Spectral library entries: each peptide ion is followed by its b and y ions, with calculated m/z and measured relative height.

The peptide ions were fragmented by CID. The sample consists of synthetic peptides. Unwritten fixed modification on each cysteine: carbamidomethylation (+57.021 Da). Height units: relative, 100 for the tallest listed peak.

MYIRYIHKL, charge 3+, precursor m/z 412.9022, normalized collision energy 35
260.197 / 2.0 (y2); 282.652 / 1.0 (b4++); 295.111 / 8.0 (b2); 397.256 / 53.0 (y3); 471.798 / 64.0 (y7++); 489.255 / 2.0 (b7++); 553.302 / 100.0 (b8++)

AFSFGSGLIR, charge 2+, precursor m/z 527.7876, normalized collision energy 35
175.119 / 3.2 (y1); 219.113 / 20.6 (b2); 288.203 / 11.1 (y2); 306.145 / 12.7 (b3); 401.287 / 4.8 (y3); 418.735 / 17.5 (y8++); 453.213 / 7.9 (b4); 458.309 / 15.9 (y4); 492.269 / 11.1 (y9++); 510.235 / 30.2 (b5);
545.341 / 17.5 (y5); 597.267 / 6.3 (b6); 602.362 / 55.6 (y6); 654.288 / 4.8 (b7); 749.430 / 31.7 (y7); 767.372 / 6.3 (b8); 836.462 / 100.0 (y8); 880.456 / 6.3 (b9)

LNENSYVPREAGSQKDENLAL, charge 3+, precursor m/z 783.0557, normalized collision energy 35
228.134 / 2.1 (b2); 357.177 / 5.4 (b3); 430.266 / 1.1 (y4); 471.220 / 4.3 (b4); 537.272 / 5.4 (b9++); 558.252 / 3.2 (b5); 559.309 / 2.1 (y5); 573.293 / 4.3 (y11++); 601.794 / 5.4 (b10++); 637.312 / 14.0 (b11++);
637.815 / 4.3 (y12++); 665.823 / 4.3 (b12++); 674.336 / 7.5 (y6); 709.339 / 7.5 (b13++); 715.865 / 29.0 (y13++); 721.315 / 12.9 (b6); 764.392 / 100.0 (y14++); 773.368 / 47.3 (b14++); 802.430 / 6.5 (y7); 813.926 / 28.0 (y15++);
820.384 / 11.8 (b7); 837.416 / 9.7 (b15++); 894.929 / 12.9 (b16++); 895.458 / 44.1 (y16++); 930.489 / 17.2 (y8); 938.974 / 43.0 (y17++); 959.451 / 9.7 (b17++); 995.995 / 68.8 (y18++); 1016.472 / 11.8 (b18++); 1017.521 / 6.5 (y9);
1060.516 / 75.3 (y19++); 1073.537 / 57.0 (b9); 1074.543 / 12.9 (y10); 1108.533 / 40.9 (b20++); 1117.538 / 20.4 (y20++); 1145.580 / 4.3 (y11); 1202.580 / 2.1 (b10); 1273.617 / 1.1 (b11); 1274.622 / 1.1 (y12)

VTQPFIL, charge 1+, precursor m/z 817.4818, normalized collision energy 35
245.186 / 7.0 (y2); 489.307 / 66.0 (y4); 573.303 / 7.0 (b5); 617.366 / 10.0 (y5); 686.387 / 100.0 (b6)

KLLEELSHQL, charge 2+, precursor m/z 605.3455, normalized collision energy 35
242.186 / 15.0 (b2); 260.160 / 6.0 (y2); 355.270 / 4.0 (b3); 397.219 / 6.0 (y3); 475.769 / 10.0 (b8++); 484.251 / 40.0 (y4); 539.798 / 100.0 (b9++); 541.298 / 2.0 (y9++); 597.336 / 53.0 (y5); 613.356 / 3.0 (b5);
726.378 / 20.0 (y6); 813.472 / 7.0 (b7); 855.421 / 10.0 (y7); 950.531 / 35.0 (b8); 968.505 / 19.0 (y8); 1081.589 / 16.0 (y9)

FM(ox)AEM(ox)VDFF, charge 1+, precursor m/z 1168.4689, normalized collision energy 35
366.148 / 2.0 (b3); 495.191 / 7.0 (b4); 642.226 / 16.0 (b5); 674.285 / 7.0 (y5); 741.295 / 34.0 (b6); 803.328 / 5.0 (y6); 856.322 / 47.0 (b7); 874.365 / 7.0 (y7); 1003.390 / 100.0 (b8); 1021.401 / 3.0 (y8)